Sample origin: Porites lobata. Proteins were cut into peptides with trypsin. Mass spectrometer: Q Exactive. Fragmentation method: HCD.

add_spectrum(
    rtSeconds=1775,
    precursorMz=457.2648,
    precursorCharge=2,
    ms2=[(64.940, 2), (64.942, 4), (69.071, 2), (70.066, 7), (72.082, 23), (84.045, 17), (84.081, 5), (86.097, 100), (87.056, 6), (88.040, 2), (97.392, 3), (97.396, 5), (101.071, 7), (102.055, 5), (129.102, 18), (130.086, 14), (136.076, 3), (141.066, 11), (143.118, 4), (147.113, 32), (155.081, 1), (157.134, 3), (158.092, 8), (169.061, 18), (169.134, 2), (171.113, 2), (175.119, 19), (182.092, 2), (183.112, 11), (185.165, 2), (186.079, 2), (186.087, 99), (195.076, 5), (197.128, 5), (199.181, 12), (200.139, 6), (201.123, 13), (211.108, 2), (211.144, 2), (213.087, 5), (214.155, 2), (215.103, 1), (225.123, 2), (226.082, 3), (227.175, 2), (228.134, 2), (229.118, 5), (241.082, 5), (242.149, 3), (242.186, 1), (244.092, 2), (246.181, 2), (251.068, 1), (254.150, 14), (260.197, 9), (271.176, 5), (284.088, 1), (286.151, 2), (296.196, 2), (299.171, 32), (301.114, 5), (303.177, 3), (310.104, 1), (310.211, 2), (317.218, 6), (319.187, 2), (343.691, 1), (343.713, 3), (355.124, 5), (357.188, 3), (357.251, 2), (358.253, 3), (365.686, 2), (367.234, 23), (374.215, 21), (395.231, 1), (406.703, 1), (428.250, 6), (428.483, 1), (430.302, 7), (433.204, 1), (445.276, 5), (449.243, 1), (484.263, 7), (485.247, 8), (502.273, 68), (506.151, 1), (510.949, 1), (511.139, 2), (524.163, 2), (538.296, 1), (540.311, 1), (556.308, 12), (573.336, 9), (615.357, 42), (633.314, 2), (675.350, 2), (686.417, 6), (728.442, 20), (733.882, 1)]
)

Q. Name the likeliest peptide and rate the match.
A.
* ANLIQAQR, secure

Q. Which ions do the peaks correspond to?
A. 175.12 = y(1) | 303.18 = y(2) | 374.22 = y(3) | 502.27 = y(4) | 615.36 = y(5) | 728.44 = y(6) | 186.09 = b(2) | 299.17 = b(3) | 540.31 = b(5) | 286.15 = y(2)-NH3 | 357.19 = y(3)-NH3 | 484.26 = y(4)-H2O | 485.25 = y(4)-NH3 | 169.06 = b(2)-NH3 | 395.23 = b(4)-NH3 | 158.09 = a(2) | 271.18 = a(3) | 199.18 = int LI-CO | 200.14 = int NL-CO | 214.16 = int IQ-CO | 227.18 = int LI | 228.13 = int NL | 242.15 = int IQ | 84.05 = immonium Q-NH3 | 86.10 = immonium L/I | 87.06 = immonium N | 101.07 = immonium Q

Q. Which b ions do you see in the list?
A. b2, b3 and b5.

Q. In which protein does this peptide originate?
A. 6-phosphogluconate dehydrogenase, decarboxylating (PLOB_00028950, A0ABN8NX24), residues 477 to 484.